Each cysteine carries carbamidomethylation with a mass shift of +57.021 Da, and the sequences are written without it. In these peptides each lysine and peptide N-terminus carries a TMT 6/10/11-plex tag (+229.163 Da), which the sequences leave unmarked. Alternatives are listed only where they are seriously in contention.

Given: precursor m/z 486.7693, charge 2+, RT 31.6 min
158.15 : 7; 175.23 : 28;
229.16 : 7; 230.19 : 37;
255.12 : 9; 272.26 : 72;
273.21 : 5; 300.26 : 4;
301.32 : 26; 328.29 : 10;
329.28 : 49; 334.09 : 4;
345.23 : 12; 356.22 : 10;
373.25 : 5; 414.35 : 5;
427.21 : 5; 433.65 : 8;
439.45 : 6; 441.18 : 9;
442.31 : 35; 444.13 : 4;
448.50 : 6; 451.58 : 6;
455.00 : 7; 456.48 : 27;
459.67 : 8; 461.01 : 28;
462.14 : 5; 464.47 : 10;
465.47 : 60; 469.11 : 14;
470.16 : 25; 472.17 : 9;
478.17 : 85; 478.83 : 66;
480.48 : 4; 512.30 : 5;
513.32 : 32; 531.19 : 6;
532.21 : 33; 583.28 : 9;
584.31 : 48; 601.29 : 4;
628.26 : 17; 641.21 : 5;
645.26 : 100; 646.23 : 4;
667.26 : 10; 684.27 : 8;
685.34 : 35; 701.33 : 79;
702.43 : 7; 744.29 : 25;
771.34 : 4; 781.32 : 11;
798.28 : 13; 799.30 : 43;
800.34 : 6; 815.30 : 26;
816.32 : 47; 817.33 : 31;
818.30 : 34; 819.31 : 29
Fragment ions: [(175.23, "y1"), (442.31, "y4"), (531.19, "b3"), (685.34, "b5"), (798.28, "b6"), (158.15, "y1-NH3"), (328.29, "y3-NH3"), (513.32, "b3-H2O"), (667.26, "b5-H2O"), (345.23, "b1 or y3"), (628.26, "b4 or y6"), (478.17, "parent-H2O²⁺")]
Sequence: DGEPGLR
P(correct): 0.65
Precursor neutral mass: 971.524 Da

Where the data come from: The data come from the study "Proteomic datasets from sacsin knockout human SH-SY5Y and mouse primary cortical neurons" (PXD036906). This sample is of Mus musculus origin. The study asks how loss of sacsin, the protein mutated in the inherited cerebellar ataxia ARSACS, causes cellular deficits. Sacsin knockout and wild type human SH-SY5Y cells and mouse primary cortical neurons were profiled by proteome, phosphoproteome, kinome and surfaceome analyses. The single run here is a TMT-multiplexed primary neuron proteome search result that combines both genotypes. The digest was prepared with trypsin. The experiment used CID for fragmentation. Expect fragment mass errors of up to 0.5 m/z.